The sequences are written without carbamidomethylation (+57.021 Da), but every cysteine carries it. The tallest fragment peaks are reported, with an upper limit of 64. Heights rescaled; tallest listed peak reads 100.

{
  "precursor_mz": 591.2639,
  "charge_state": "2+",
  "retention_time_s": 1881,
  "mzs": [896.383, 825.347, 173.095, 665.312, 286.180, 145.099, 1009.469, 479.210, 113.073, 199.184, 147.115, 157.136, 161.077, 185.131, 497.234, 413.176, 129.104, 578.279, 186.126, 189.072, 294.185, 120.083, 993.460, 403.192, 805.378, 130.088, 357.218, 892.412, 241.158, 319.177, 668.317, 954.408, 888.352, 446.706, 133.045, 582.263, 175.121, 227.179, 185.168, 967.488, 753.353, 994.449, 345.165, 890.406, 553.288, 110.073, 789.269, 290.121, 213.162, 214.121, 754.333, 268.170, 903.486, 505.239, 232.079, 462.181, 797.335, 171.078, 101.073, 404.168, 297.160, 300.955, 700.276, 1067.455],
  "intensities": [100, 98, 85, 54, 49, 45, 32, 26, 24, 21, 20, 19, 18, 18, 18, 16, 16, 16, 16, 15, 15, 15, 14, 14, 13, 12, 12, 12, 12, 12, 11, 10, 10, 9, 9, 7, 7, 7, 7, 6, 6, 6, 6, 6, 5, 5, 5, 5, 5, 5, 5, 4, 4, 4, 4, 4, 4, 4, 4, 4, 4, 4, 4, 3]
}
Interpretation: GMTSHDCVFK - 0.99
Formula: C49H76N14O16S2; Intensity explained: 24%; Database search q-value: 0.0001; Order taken from the database: G1-M2, C7-V8
Peaks accounted for:
* 110.073 = imm. H
* 120.083 = imm. F
* 129.104 = y1-H2O
* 130.088 = y1-NH3
* 133.045 = imm. C(cam)
* 147.115 = y1
* 161.077 = a2
* 189.072 = b2
* 290.121 = b3
* 294.185 = y2
* 403.192 = y6++
* 446.706 = y7++
* 497.234 = y8++
* 553.288 = y4
* 582.263 = precursor-H2O++
* 668.317 = y5
* 805.378 = y6
* 888.352 = b8
* 892.412 = y7
* 993.460 = y8
Likely co-fragmented peptide: TALACSVCGSR, charge 2, m/z 591.28; its peaks: b2 173.095, y1 175.121, b3 286.180, y3 319.177, b4 357.218, y4 479.210, y5 578.279, y6 665.312, y7 825.347, y8 896.383, y9 1009.469

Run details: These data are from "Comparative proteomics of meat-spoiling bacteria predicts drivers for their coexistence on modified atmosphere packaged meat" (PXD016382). Conditions of this sample: material: bacterial cells; medium: meat simulation medium; time: exponential growth phase. Proteolysis was carried out with trypsin. Fragmentation: HCD; instrument: Q Exactive HF-X.